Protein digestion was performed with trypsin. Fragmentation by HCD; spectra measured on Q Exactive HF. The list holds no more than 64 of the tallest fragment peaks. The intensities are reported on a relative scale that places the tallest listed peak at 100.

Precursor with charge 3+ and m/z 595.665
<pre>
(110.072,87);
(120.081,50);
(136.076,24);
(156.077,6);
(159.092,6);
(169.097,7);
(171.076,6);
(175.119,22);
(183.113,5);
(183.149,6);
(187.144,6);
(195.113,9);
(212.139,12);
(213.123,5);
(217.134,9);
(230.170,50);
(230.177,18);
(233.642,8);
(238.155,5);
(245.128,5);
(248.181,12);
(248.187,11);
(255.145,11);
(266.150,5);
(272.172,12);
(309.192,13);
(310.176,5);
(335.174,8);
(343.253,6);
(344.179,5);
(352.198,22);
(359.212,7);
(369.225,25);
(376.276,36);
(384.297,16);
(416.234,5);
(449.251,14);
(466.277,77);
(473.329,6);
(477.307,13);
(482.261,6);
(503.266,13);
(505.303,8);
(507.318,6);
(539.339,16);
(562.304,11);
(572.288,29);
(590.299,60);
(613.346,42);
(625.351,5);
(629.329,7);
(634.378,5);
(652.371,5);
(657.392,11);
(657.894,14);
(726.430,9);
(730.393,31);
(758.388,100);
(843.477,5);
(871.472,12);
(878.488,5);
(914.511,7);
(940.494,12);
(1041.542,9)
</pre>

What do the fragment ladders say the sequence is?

Charge 3+ and m/z 595.665 put the neutral mass of the precursor at 1783.973 Da.

y ions in order from the C-terminus, measured from water plus a proton (19.018):
y1 175.119: +156.101 = R
y2 272.172: +97.053 = P
y3 369.225: +97.053 = P
y4 466.277: +97.052 = P
y5 613.346: +147.069 = F
y6 726.430: +113.084 = L/I
y8 914.511: +188.081 = a gap that may be G + M, or S + T (this step gives no order)
What is left from the last y ion to MH+: 870.47 = an unresolved gap

b series, read from the N-terminus, starting from a proton (1.007):
b1 359.212: +358.205 = E with the terminal +229.16
b2 416.234: +57.022 = G
b3 503.266: +87.032 = S
b4 590.299: +87.033 = S
b6 758.388: +168.089 = a gap that may be A + P (this step gives no order)
b7 871.472: +113.084 = L/I

That gives [TMT6plex]-EGSS{168.089}L{188.081}LFPPPR; these steps do not settle the rest. Mass does not tell L from I, so L stands for either.

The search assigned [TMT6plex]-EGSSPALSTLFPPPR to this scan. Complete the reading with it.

The gap of 168.089 is PA, calculated 168.090.
The gap of 188.081 is ST, calculated 188.080.
The whole peptide comes to 1783.967 Da, against 1783.973 measured.

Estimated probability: 0.99
Fragment ions: {"120.08": "F immonium", "169.10": "int(PA)", "175.12": "y1", "195.11": "int(PP)", "217.13": "int(FP-CO)", "230.17": "cleaved tag", "233.64": "y4++", "245.13": "int(FP)", "255.15": "y2-NH3", "272.17": "y2", "352.20": "y3-NH3", "359.21": "b1", "369.23": "y3", "416.23": "b2", "449.25": "y4-NH3", "466.28": "y4", "503.27": "b3", "562.30": "a4", "572.29": "b4-H2O", "590.30": "b4", "613.35": "y5", "726.43": "y6", "730.39": "a6", "758.39": "b6", "843.48": "a7", "871.47": "b7", "914.51": "y8", "940.49": "b8-H2O", "1041.54": "b9-H2O"}